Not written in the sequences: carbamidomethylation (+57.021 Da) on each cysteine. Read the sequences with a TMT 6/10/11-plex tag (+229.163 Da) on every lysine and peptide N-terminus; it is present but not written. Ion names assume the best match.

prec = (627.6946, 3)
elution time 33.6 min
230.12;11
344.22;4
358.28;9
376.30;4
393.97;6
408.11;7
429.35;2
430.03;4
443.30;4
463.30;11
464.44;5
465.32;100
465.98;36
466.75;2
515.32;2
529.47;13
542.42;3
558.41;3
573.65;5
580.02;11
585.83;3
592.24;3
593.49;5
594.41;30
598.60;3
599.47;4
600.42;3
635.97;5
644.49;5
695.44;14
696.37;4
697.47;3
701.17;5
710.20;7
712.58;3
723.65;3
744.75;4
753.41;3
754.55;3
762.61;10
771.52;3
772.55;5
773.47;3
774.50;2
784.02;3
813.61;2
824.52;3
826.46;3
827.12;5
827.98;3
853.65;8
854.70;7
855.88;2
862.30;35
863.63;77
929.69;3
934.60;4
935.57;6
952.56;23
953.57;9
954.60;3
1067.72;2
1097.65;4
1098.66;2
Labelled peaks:
376.30 y1 +K
463.30 y2 +S
594.41 y3 +M
695.44 y4 +T
824.52 y5 +E
952.56 y6 +Q
762.61 y9^2 +KVD
929.69 b4
465.32 b4^2
529.47 b5^2 +Q
644.49 b7^2 +ET
696.37 y4+i
953.57 y6+i
First choice: QKVDQETMSK, very high
PTMs: only the fixed ones; Calculated monoisotopic mass: 1880.0646 Da; Mass error: -1.4 ppm; Explained intensity: 40%; Residues the ladder does not order: K2-D4

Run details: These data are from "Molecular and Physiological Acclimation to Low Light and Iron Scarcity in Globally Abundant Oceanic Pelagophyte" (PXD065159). Organism(s): Pelagomonas calceolata. The study examines how the marine pelagophyte Pelagomonas calceolata acclimates to combined iron and light limitation. Cultures grown at high or low light and iron replete, deplete, or iron-resupplied were sampled at day and night for TMT-labelled proteomics, pooled into five TMT 10-plex sets with internal reference channels and fractionated by high-pH chromatography. Protease used: trypsin. Fragmentation: CID; instrument: LTQ Orbitrap Velos. MS2 resolution: low (0.5 m/z tolerance).